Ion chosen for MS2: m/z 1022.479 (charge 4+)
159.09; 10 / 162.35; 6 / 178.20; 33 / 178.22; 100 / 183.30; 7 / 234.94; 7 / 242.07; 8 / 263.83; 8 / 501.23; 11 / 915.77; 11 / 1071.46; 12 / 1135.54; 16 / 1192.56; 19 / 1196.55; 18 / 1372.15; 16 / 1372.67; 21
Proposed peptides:
1) TPSNTPSAEADWSPGLELHPDYK[GG]TWGPEQVC[Carbamidomethyl]SFLR (60%)
Measured neutral mass: 4085.887 Da
Fragment ions:
immonium W 159.09
b5+ 501.23
b11+ 1071.46
y9+ 1135.54
y10+ 1192.56
y22++ 1372.15

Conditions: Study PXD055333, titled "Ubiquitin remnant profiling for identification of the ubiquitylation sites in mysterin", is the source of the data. In terms of species, the sample is from Homo sapiens. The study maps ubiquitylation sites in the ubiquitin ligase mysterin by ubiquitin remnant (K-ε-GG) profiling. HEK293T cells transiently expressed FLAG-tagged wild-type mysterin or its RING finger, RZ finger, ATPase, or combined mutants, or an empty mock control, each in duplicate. Sample details: strain: HEK293T; material: cells; genotype: mysterin wild type overexpression; extract: K-ε-GG ubiquitin remnant peptide enrichment. Protein digestion was performed with trypsin. The peptide ions were fragmented by HCD; the mass spectrometer was Orbitrap Fusion Lumos.